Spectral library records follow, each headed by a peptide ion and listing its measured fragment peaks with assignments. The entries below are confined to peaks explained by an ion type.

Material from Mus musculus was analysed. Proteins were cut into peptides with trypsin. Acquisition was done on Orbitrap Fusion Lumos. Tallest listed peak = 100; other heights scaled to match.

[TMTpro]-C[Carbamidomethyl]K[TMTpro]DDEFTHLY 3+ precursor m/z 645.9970
<pre>
1504.756 [30] (b7)
1486.745 [43] (b7-18)
1476.762 [13] (a7)
1403.710 [54] (b6)
1375.715 [26] (a6)
1256.642 [80] (b5)
1228.647 [14] (a5)
1127.599 [53] (b4)
1012.572 [19] (b3)
663.362 [2] (int K[TMTpro]DD)
465.244 [5] (b1)
449.276 [8] (b2^2+)
432.223 [5] (y3)
386.182 [2] (int FTH)
352.197 [3] (int THL)
305.214 [8] (tag ion)
295.164 [4] (y2)
251.150 [12] (int HL)
249.123 [1] (int FT)
239.113 [7] (int TH)
231.112 [1] (int FT-18)
223.155 [12] (int HL-28)
221.103 [2] (int TH-18)
211.118 [4] (int TH-28)
182.081 [4] (y1)
136.075 [4] (immonium Y)
120.080 [17] (immonium F)
110.071 [100] (immonium H)
</pre>
Reliability: 0.99

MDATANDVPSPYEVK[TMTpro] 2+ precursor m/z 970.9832
<pre>
1222.695 [6] (y8)
1123.629 [81] (y7)
1105.618 [7] (y7-18)
1026.576 [21] (y6)
939.545 [89] (y5)
921.534 [3] (y5-18)
842.492 [15] (y4)
719.264 [12] (b7)
702.239 [5] (b7-17)
701.255 [6] (b7-18)
679.429 [41] (y3)
673.318 [5] (int PSPYEV)
661.419 [10] (y3-18)
604.237 [2] (b6)
587.212 [4] (b6-17)
574.250 [10] (int PSPYE)
550.387 [55] (y2)
490.196 [6] (b5)
489.233 [8] (int PYEV)
477.197 [5] (int SPYE)
472.185 [7] (b5-18)
451.319 [100] (y1)
419.159 [13] (b4)
390.165 [36] (int PYE)
359.155 [7] (int DATA)
329.144 [14] (int NDV)
318.111 [35] (b3)
305.214 [13] (tag ion)
301.113 [22] (int AND)
288.118 [14] (int DAT)
287.134 [7] (int TAN)
270.108 [30] (int DAT-18)
261.122 [18] (int PY)
247.074 [46] (b2)
244.128 [2] (int ATA)
233.128 [18] (int PY-28)
230.076 [16] (int ND)
226.118 [13] (int ATA-18)
219.079 [7] (a2)
215.102 [3] (int DV)
202.081 [3] (int ND-28)
187.107 [4] (int DV-28)
187.071 [4] (int DA)
186.087 [9] (int AN)
185.091 [7] (int PS)
173.091 [25] (int AT)
167.081 [10] (int PS-18)
159.076 [3] (int DA-28)
157.097 [5] (int PS-28)
155.081 [11] (int AT-18)
145.097 [14] (int AT-28)
136.075 [12] (immonium Y)
</pre>
Reliability: 0.99

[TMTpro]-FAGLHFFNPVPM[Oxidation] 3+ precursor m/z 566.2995
<pre>
1335.715 [7] (b9)
1238.662 [33] (b8)
1220.650 [4] (b8-18)
1210.668 [10] (a8)
1124.621 [15] (b7)
1096.625 [8] (a7)
977.552 [39] (b6)
959.542 [1] (b6-18)
949.557 [11] (a6)
830.484 [100] (b5)
812.473 [2] (b5-18)
802.489 [20] (a5)
693.425 [88] (b4)
665.430 [15] (a4)
580.341 [21] (b3)
546.245 [3] (int HFFN)
523.319 [4] (b2)
452.282 [13] (b1)
424.288 [3] (a1)
409.187 [2] (int FFN)
305.214 [7] (tag ion)
295.144 [2] (int FF)
285.134 [3] (int HF)
267.149 [3] (int FF-28)
263.106 [95] (y2)
262.118 [2] (int FN)
257.139 [2] (int HF-28)
245.095 [1] (y2-18)
199.107 [23] (y2-64)
166.053 [25] (y1)
120.081 [8] (immonium F)
110.071 [34] (immonium H)
</pre>
Reliability: 0.98

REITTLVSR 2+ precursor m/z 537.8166
<pre>
1074.626 [100] (p)
918.524 [28] (y8)
901.504 [4] (y8-17)
900.512 [11] (b8)
872.519 [6] (a8)
813.482 [7] (b7)
796.456 [4] (b7-17)
789.482 [19] (y7)
785.487 [12] (a7)
771.472 [3] (y7-18)
714.414 [27] (b6)
697.387 [10] (b6-17)
686.419 [16] (a6)
676.398 [14] (y6)
601.330 [21] (b5)
584.303 [7] (b5-17)
583.319 [6] (b5-18)
575.351 [6] (y5)
573.335 [5] (a5)
529.303 [35] (p-17^2+)
528.811 [10] (p-18^2+)
474.303 [4] (y4)
361.219 [2] (y3)
344.192 [3] (y3-17)
316.186 [3] (int ITT)
298.176 [7] (int ITT-18)
292.163 [3] (b5-18^2+)
286.150 [4] (b2)
269.124 [10] (b2-17)
262.150 [6] (y2)
245.124 [12] (y2-17)
175.119 [40] (y1)
158.092 [14] (y1-17)
157.108 [8] (y1-18)
112.087 [9] (immonium R-17)
</pre>
Reliability: 0.99